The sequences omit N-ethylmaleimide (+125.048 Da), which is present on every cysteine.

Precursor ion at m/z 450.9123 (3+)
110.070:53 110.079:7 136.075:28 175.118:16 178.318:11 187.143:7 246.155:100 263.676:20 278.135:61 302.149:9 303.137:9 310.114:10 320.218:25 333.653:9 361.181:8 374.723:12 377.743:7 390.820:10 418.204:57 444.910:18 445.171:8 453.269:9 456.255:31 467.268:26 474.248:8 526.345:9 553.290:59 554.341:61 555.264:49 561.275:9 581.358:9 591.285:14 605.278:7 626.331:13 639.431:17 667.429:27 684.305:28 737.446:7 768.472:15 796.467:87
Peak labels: 175.118 -> y1+ | 246.155 -> y2+ | 361.181 -> y3+ | 418.204 -> y4+ | 555.264 -> y5+ | 278.135 -> y5++ | 684.305 -> y6+ | 626.331 -> y11++ | 554.341 -> b5+ | 667.429 -> b6+ | 796.467 -> b7+ | 467.268 -> b8++ | 553.290 -> b10++ | 333.653 -> y6-H2O++ | 561.275 -> y10-NH3++ | 526.345 -> a5+ | 639.431 -> a6+ | 768.472 -> a7+ | 444.910 -> precursor-H2O+++ | 310.114 -> int HGD | 110.070 -> immonium H
Leading candidate: VLRNAIEHGDAR
Confidence: almost certain
Molecular formula: C56H95N21O18
Theoretical neutral mass: 1349.7164 Da
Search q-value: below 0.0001
Protein: Glyceraldehyde-3-phosphate dehydrogenase (Rt10032_c15g5469, A0A511KM39)
Residues: 45-56
Protein's organism: Rhodotorula toruloides
Observed mass: 1349.715 Da
Peptide ends: one end was not made by the enzyme
Residues whose order the peaks leave open: L2-A5

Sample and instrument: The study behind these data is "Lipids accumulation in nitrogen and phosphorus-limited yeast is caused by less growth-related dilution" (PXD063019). Species in the dataset: Yarrowia lipolytica and Rhodotorula toruloides. Sample details: strain: IFO0880; material: cells; method: label-free data-dependent acquisition, Orbitrap Fusion Lumos. The sample was digested using trypsin. Precursor fragmentation: HCD.